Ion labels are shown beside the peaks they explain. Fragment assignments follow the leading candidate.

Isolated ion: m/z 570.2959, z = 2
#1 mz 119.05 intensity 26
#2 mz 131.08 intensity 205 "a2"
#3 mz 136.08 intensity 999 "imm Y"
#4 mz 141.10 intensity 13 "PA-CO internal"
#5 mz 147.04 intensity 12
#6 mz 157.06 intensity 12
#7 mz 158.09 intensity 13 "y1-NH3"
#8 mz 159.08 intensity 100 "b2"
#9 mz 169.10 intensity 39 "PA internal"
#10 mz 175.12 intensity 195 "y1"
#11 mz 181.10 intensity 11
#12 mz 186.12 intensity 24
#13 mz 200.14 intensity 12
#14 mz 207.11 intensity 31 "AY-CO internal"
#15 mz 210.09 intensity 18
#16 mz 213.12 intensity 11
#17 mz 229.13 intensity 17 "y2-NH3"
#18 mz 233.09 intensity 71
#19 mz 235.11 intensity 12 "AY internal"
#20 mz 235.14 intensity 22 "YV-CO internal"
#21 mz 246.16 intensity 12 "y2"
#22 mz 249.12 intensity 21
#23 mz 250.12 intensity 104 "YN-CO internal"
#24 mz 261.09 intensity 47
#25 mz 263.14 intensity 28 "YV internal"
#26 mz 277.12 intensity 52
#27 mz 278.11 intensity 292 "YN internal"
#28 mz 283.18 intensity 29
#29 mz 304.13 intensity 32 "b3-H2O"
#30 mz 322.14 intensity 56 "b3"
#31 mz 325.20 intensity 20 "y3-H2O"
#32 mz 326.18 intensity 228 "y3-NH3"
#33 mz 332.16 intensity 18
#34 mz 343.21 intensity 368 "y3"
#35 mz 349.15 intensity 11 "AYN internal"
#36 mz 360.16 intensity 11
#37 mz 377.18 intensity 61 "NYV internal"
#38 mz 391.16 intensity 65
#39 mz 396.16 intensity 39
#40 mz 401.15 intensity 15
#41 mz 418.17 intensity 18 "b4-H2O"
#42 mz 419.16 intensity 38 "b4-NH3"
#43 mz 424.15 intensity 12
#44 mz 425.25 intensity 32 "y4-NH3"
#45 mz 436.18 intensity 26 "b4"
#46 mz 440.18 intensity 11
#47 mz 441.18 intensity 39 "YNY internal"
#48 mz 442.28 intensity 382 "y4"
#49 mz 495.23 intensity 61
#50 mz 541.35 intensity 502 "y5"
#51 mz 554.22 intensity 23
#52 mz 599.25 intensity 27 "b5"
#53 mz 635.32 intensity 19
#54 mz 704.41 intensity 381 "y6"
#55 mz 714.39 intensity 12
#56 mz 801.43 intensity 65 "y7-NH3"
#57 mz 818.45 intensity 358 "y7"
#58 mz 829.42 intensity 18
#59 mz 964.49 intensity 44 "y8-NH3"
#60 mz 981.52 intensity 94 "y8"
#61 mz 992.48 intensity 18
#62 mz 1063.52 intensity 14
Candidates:
* SAYNYVVPAR 0.99
PTMs: none
Formula: C52H78N14O15
Error: +0.1 ppm
Matched intensity: 88%
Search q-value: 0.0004
Source protein: Deoxyuridine 5'-triphosphate nucleotidohydrolase (LOC118278241, A0A9R0ESG6)
Protein's organism: Spodoptera frugiperda
Neutral mass: 1138.577 Da

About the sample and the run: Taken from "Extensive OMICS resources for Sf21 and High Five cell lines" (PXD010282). Organisms in this study: Spodoptera frugiperda and Trichoplusia ni. Recorded for this sample: strain: Sf21; material: cells; extract: tryptic peptides, high pH reversed-phase prefractionated; method: MaxQuant Andromeda peak list, HCD FTMS. The proteins had been digested by trypsin. Processing: isotope clusters collapsed and converted to charge 1; other peaks left as measured.